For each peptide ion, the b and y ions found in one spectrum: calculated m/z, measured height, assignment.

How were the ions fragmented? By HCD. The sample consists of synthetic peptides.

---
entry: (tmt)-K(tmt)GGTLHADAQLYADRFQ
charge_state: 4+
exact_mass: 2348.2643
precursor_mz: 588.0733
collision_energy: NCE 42
mz: [147.076,294.145,294.218,351.239,351.559,375.238,401.763,413.580,437.259,450.246,458.305,479.945,526.834,562.353,565.273,587.428,619.867,636.310,655.385,719.414,799.373,802.519,912.457,915.603,1040.516,1111.553]
int: [50,60,20,30,210,60,460,760,100,160,1000,30,210,50,60,20,300,170,60,30,190,40,80,40,10,10]
ion: ["y1","y2","b1(2+)","b3(2+)","b6(3+)","b7(3+)","b4(2+)","b8(3+)","b9(3+)","y3","b5(2+)","b10(3+)","b6(2+)","b7(2+)","y4","b1","b8(2+)","y5","b9(2+)","b10(2+)","y6","b4","y7","b5","y8","y9"]

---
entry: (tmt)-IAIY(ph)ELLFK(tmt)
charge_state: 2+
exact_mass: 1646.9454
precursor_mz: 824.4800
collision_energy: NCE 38
mz: [343.254,376.276,414.291,523.344,527.375,636.428,749.512,770.405,878.555,899.448,1012.532,1121.584,1125.616,1234.669,1305.706]
int: [1000,800,930,640,400,340,310,150,170,390,340,150,260,110,220]
ion: ["b1","y1","b2","y2","b3","y3","y4","b4","y5","b5","b6","y6","b7","y7","y8"]

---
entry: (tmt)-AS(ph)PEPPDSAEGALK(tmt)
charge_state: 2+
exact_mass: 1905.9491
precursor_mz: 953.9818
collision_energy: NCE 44
mz: [301.207,376.276,468.206,489.360,560.397,607.335,617.418,694.301,746.461,817.498,904.530,1019.557,1116.610,1213.663]
int: [810,1000,230,390,150,70,480,100,140,90,240,70,80,210]
ion: ["b1","y1","b2","y2","y3","y10(2+)","y4","b4","y5","y6","y7","y8","y9","y10"]

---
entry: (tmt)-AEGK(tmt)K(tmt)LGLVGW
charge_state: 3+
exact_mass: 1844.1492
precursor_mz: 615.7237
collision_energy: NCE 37
mz: [205.097,262.119,301.207,422.768,430.250,601.397,657.939,679.950,686.450,708.461,742.992,772.982,792.526,821.037,844.529,1001.635]
int: [70,90,60,20,70,30,30,30,140,90,250,60,80,70,1000,40]
ion: ["y1","y2","b1","b4(2+)","b2","b5(2+)","b6(2+)","y8(2+)","b7(2+)","y9(2+)","b8(2+)","y10(2+)","b9(2+)","b10(2+)","b4","y7"]

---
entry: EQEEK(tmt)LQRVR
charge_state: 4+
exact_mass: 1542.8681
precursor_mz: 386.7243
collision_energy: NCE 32
mz: [175.119,215.648,274.187,279.677,336.219,343.568,386.582,429.596,457.259,472.282]
int: [250,30,60,110,430,380,610,1000,20,120]
ion: ["y1","y3(2+)","y2","y4(2+)","y5(2+)","y6(3+)","y7(3+)","y8(3+)","b9(3+)","y9(3+)"]

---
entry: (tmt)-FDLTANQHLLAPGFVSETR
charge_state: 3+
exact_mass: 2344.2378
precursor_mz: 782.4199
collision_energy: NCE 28
mz: [175.119,276.167,377.239,446.730,492.266,578.801,591.310,605.350,635.343,663.862,691.885,706.397,727.404,727.891,738.378,777.434,795.400,891.477,892.452,927.509,963.489,1019.536,1035.547,1076.573,1156.595,1189.658,1326.716,1453.800]
int: [20,100,10,30,50,1000,20,30,990,100,730,50,910,580,20,120,40,80,890,40,390,270,30,490,20,170,30,10]
ion: ["y1","y2","b1","y8(2+)","b2","b8(2+)","y5","b3","b9(2+)","y12(2+)","b10(2+)","b4","b11(2+)","y13(2+)","y6","b5","y7","b6","y8","b15(2+)","y9","b7","b17(2+)","y10","b8","y11","y12","b11"]

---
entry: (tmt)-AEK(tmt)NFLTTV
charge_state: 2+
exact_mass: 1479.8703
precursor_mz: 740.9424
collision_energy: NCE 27
mz: [219.134,301.207,320.182,430.250,433.266,451.279,524.813,581.355,631.879,682.403,787.508,901.551,1048.619,1051.635,1180.677,1262.751]
int: [50,50,30,70,10,70,200,850,1000,770,10,10,10,30,20,10]
ion: ["y2","b1","y3","b2","y4","b4(2+)","b5(2+)","b6(2+)","b7(2+)","b8(2+)","b3","b4","b5","y7","y8","b7"]

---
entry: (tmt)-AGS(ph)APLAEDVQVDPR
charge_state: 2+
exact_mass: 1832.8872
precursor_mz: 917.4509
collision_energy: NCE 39
mz: [175.119,272.172,301.207,358.229,713.394]
int: [170,1000,40,40,20]
ion: ["y1","y2","b1","b2","y6"]

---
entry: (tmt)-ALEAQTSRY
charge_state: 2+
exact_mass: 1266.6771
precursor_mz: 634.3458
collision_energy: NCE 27
mz: [182.081,301.207,338.182,414.291,425.214,526.262,543.334,543.809,614.371,654.321,725.358,742.430,843.477,854.400,930.509,967.484]
int: [70,400,30,240,70,70,650,1000,250,70,460,350,180,190,120,330]
ion: ["y1","b1","y2","b2","y3","y4","b3","b8(2+)","b4","y5","y6","b5","b6","y7","b7","y8"]

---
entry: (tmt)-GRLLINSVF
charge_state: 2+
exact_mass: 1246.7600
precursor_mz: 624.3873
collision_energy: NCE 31
mz: [166.086,265.155,335.234,391.776,443.293,448.798,492.314,541.848,556.377,669.461,782.545,896.588,983.620,1082.688]
int: [90,60,30,60,20,170,900,1000,10,30,60,80,180,60]
ion: ["y1","y2","b4(2+)","b5(2+)","b2","b6(2+)","b7(2+)","b8(2+)","b3","b4","b5","b6","b7","b8"]

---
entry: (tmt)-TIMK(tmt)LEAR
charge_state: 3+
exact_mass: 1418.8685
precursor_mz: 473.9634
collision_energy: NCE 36
mz: [175.119,246.156,331.218,375.199,444.302,466.804,488.283,488.794,523.346,545.336,575.342,587.867,623.386,845.541,976.581]
int: [290,720,90,30,150,460,50,80,260,140,70,1000,240,20,30]
ion: ["y1","y2","b1","y3","b2","b4(2+)","y4","y6(2+)","b5(2+)","y7(2+)","b3","b6(2+)","b7(2+)","y5","y6"]